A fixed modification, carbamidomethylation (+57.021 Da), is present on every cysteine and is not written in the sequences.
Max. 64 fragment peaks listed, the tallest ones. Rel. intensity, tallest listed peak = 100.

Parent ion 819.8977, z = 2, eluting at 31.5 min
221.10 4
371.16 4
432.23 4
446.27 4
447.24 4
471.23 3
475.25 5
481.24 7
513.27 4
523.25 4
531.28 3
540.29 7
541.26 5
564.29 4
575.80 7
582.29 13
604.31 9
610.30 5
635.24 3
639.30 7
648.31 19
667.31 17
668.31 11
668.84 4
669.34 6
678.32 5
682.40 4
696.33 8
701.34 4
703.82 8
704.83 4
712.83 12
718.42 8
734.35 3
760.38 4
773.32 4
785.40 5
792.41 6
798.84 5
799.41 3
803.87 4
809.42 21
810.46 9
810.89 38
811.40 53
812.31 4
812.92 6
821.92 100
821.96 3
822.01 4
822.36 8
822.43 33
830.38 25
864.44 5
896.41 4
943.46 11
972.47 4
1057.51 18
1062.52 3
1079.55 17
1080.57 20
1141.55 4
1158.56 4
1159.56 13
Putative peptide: TLEHTNIYGSSNFR (99%)
Chemical formula: C71H107N21O24 | Precursor error: +0.6 ppm | Bonds covered: 8 of 13 | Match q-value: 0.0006 | Measured neutral mass: 1637.781 Da | Order not shown by the fragments: T1-L2, S10-R14
Marked peaks: 610.30 = y5; 667.31 = y6; 830.38 = y7; 943.46 = y8; 1057.51 = y9; 1158.56 = y10; 648.31 = y11++; 712.83 = y12++; 481.24 = b4; 582.29 = b5; 696.33 = b6; 809.42 = b7; 972.47 = b8; 1141.55 = y10-NH3; 639.30 = y11-H2O++; 703.82 = y12-H2O++; 760.38 = y13-H2O++; 678.32 = b6-H2O; 810.89 = p-H2O++; 811.40 = p-NH3++

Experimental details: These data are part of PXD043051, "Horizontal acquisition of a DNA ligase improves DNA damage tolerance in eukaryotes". This sample is of Adineta vaga origin. Sample details: material: whole animal soluble protein extract. The proteins underwent trypsin digestion. What were the spectra measured on? timsTOF Pro.